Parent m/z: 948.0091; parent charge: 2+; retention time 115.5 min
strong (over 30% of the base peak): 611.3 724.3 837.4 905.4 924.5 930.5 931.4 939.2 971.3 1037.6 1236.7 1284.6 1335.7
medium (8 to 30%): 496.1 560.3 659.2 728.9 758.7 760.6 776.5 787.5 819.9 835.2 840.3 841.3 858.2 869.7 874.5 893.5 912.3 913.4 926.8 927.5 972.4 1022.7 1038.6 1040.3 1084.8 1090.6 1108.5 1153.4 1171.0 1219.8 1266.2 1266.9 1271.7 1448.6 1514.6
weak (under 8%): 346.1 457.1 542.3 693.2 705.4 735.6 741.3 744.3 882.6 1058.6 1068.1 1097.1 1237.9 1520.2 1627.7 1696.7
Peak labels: 496.1 y4 | 611.3 y5 | 724.3 y6 | 837.4 y7 | 924.5 y8 | 1037.6 y9 | 1108.5 y10 | 1236.7 y11 | 1335.7 y12 | 1448.6 y13 | 560.3 b5 | 659.2 b6 | 787.5 b7 | 858.2 b8 | 971.3 b9 | 1058.6 b10 | 1284.6 b12 | 1514.6 b14 | 1627.7 b15 | 1090.6 y10-H2O | 542.3 b5-H2O | 840.3 b8-H2O | 1153.4 b11-H2O | 841.3 b8-NH3 or y15^2+ | 939.2 precursor-H2O^2+ | 972.4 b9 isotope | 1038.6 y9 isotope
Assignment: VDTMIVQAISLLDDLDK(+6.02), probability 0.99
Modifications: a heavy SILAC label on K17; Elemental formula: C76[13C]6H141N19O29S; Calculated monoisotopic mass: 1894.0065 Da; Matched intensity: 58%; Bond coverage: 12 of 16

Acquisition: The sample under study is from Mus musculus. Conditions of this sample: strain: TtT/GF; material: cultured cells; silac mix: vehicle (light) and SB431542 TGFβ receptor I inhibitor (heavy); fraction: fraction 1. The peptides come from proteins digested with trypsin. Which instrument? LTQ Orbitrap. Fragment tolerance: 0.5 m/z.